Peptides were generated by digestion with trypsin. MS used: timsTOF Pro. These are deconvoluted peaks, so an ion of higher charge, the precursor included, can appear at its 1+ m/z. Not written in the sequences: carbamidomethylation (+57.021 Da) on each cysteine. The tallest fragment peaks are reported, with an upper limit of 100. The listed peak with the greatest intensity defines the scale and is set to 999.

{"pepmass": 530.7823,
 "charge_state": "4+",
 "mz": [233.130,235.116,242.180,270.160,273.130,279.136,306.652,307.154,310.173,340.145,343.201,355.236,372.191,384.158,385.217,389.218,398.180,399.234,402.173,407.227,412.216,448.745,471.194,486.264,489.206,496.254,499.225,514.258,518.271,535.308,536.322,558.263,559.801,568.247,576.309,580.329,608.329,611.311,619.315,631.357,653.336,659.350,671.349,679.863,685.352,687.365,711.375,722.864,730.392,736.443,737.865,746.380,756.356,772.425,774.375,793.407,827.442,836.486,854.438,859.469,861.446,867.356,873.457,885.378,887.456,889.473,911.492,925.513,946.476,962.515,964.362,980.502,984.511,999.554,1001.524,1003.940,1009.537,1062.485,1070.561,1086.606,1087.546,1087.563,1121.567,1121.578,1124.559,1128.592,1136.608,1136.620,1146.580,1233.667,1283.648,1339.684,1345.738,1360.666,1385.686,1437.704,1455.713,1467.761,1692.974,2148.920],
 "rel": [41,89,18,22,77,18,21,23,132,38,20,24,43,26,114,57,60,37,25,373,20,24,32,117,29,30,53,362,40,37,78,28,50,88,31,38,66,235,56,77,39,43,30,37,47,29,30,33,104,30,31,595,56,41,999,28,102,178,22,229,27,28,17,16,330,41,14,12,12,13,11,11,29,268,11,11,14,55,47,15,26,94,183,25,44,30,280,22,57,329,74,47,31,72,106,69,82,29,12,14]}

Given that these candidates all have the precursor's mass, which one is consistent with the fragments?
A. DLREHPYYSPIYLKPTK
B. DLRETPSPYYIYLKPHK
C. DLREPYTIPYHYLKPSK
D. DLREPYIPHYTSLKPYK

D. Matches among the b and y ions: 2 for A, 2 for B, 5 for C and 15 for D.

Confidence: very high
Fragment ions: {"235.116": "internal PH", "310.173": "y2", "385.217": "b3", "389.218": "y3-H2O", "398.180": "internal PHY", "399.234": "internal LRE", "402.173": "internal HYT", "407.227": "y3", "486.264": "a4", "489.206": "internal HYTS", "496.254": "b4-H2O", "499.225": "internal PHYT", "514.258": "b4", "559.801": "y9-H2O 2+", "608.329": "y10-H2O 2+", "611.311": "b5", "746.380": "a6", "756.356": "b6-H2O", "774.375": "b6", "793.407": "b13 2+", "836.486": "y7", "859.469": "a7", "887.456": "b7", "984.511": "b8", "999.554": "y8", "1121.578": "b9", "1136.608": "y9", "1233.667": "y10", "1385.686": "b11", "1455.713": "b12-NH3"}